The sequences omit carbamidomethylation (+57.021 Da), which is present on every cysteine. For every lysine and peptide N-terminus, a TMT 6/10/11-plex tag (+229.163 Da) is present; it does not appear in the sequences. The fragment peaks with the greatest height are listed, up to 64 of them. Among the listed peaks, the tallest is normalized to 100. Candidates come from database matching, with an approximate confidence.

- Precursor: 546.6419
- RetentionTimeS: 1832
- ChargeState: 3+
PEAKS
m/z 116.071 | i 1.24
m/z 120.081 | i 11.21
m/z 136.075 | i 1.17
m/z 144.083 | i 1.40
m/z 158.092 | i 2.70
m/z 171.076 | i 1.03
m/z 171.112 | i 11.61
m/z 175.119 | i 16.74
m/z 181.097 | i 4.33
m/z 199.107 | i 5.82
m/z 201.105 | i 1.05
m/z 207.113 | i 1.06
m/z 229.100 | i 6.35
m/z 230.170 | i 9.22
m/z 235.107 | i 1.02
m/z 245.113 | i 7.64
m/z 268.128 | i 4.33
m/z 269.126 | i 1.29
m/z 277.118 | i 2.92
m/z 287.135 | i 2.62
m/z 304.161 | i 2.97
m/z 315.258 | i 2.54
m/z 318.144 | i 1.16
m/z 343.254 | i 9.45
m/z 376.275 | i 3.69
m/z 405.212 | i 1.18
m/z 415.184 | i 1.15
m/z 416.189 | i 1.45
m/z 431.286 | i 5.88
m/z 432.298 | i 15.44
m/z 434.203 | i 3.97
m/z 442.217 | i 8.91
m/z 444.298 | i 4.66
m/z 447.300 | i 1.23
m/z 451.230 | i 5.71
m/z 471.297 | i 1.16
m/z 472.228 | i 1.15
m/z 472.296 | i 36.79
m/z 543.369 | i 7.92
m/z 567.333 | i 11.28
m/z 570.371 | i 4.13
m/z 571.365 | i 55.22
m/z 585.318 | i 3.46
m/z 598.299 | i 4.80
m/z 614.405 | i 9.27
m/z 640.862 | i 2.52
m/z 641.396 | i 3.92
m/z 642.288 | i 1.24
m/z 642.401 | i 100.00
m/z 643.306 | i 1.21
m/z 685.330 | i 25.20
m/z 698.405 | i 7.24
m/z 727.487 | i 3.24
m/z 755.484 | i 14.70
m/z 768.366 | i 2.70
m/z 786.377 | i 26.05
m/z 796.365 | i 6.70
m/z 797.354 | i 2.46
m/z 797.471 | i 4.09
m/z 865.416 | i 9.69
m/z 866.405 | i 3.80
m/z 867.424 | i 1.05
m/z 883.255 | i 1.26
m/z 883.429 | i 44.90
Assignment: LEVAIPTSFFER - 99%
Elemental formula: C74[13C]4H121N16[15N]O21 | Calculated mass: 1636.9027 Da | Error: +0.7 ppm | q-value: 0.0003 | Stretches of unproven order: none
Labelled peaks:
120.081	immonium F
158.092	y1-NH3
171.112	int(VA)
175.119	y1
181.097	int(PT-H2O)
199.107	int(PT)
207.113	int(SF-CO)
230.170	tag ion
235.107	int(SF)
277.118	int(FE)
287.135	y2-NH3
304.161	y2
315.258	a1
343.254	b1
434.203	y3-NH3
442.217	y7²⁺
444.298	a2
451.230	y3
472.296	b2
543.369	a3
571.365	b3
598.299	y4
614.405	a4
642.401	b4
685.330	y5
727.487	a5
755.484	b5
768.366	y6-H2O
786.377	y6
865.416	y7-H2O
866.405	y7-NH3
883.429	y7

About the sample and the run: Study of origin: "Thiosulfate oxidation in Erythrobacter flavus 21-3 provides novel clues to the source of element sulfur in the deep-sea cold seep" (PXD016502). Organism of origin: Qipengyuania flava. Recorded for this sample: strain: 21-3; genome: CP032228; material: cells; genotype: wild type; medium: 2216E marine broth in artificial seawater. The proteins underwent trypsin digestion. Precursors were fragmented using HCD; instrument: Q Exactive Plus.